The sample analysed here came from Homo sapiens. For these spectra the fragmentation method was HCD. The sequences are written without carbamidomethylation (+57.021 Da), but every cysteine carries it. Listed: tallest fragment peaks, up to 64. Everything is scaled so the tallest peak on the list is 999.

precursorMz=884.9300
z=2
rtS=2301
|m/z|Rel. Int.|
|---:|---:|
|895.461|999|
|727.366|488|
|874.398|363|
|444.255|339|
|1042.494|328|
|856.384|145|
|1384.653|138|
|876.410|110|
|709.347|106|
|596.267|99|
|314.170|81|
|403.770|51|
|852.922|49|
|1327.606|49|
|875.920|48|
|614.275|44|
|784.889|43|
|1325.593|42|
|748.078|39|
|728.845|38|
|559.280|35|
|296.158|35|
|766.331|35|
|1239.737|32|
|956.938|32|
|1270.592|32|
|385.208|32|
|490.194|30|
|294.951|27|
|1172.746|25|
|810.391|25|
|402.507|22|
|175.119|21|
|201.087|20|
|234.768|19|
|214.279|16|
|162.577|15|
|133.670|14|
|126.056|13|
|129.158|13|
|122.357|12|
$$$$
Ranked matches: {"EALAGGDLM[Oxidation]PAPADPTAR": "very strong"}
Modified residues: oxidation on M9 | Formula: C74H121N21O27S | Calculated mass: 1767.8461 Da | Matched intensity: 86% | Taxon: Homo sapiens | Observed mass: 1767.845 Da | Stretches of unproven order: E1-A2, P10-A11, P12-A13, P15-A17
Fragment assignments:
* 175.119 = y1
* 201.087 = b2
* 296.158 = b3-H2O
* 314.170 = b3
* 385.208 = b4
* 444.255 = y4
* 559.280 = y5
* 596.267 = b7-H2O
* 614.275 = b7
* 709.347 = b8-H2O
* 727.366 = b8
* 784.889 = y16++
* 856.384 = b9-H2O
* 874.398 = b9
* 875.920 = parent-H2O++
* 876.410 = parent-NH3++
* 895.461 = y9
* 1042.494 = b11
* 1270.592 = y12
* 1325.593 = b14
* 1384.653 = y14